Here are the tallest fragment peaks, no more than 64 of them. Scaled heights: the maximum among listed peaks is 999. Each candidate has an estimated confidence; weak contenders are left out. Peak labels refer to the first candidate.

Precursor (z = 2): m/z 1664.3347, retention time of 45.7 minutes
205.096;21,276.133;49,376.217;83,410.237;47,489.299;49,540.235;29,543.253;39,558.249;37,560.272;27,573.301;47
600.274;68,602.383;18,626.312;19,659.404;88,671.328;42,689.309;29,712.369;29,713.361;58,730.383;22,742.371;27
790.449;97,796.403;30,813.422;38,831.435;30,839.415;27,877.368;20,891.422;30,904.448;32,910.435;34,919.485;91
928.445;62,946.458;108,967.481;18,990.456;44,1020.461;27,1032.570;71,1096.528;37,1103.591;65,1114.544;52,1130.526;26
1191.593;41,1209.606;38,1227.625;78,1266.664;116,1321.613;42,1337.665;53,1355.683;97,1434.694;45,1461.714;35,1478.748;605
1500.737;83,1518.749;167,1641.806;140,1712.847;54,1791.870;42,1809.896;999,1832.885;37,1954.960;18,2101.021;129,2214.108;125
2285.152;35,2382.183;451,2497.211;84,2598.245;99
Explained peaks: 376.217 [y3] | 489.299 [y4] | 602.383 [y5] | 659.404 [y6] | 790.449 [y7] | 919.485 [y8] | 1032.570 [y9] | 1103.591 [y10] | 1266.664 [y11] | 1478.748 [y13] | 1641.806 [y14] | 1712.847 [y15] | 1809.896 [y16] | 2101.021 [y18] | 2214.108 [y19] | 2285.152 [y20] | 2382.183 [y21] | 1191.593 [y21^2+] | 2497.211 [y22] | 2598.245 [y23] | 205.096 [b2] | 276.133 [b3] | 560.272 [b6] | 730.383 [b8] | 831.435 [b9] | 946.458 [b10] | 1114.544 [b12] | 1227.625 [b13] | 1355.683 [b14] | 1518.749 [b15] | 1461.714 [y13-17] | 1791.870 [y16-18] | 1954.960 [y17-18] | 543.253 [b6-17] | 600.274 [b7-17] | 712.369 [b8-18] | 713.361 [b8-17] | 813.422 [b9-18] | 928.445 [b10-18] | 1096.528 [b12-18] | 1209.606 [b13-18] | 1337.665 [b14-18] | 1500.737 [b15-18] | 1832.885 [b18-17] | 410.237 [internal-PALQ] | 573.301 [internal-PALQY] | 689.309 [internal-PDYALE]
Rank 1: GFAIGNGLTDPALQYPAYPDYALEMGLITQK - confident, 99%
Modifications: none
Error: +0.5 ppm
Share of listed intensity explained: 90%
Backbone bonds with an ion: 23 of 30
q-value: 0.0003
Observed mass: 3326.655 Da

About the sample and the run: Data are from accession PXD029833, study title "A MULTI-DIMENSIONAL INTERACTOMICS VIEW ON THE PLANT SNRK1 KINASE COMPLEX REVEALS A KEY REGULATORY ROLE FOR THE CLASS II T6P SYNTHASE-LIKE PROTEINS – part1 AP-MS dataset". Organism: Arabidopsis thaliana. Digestion protease: trypsin.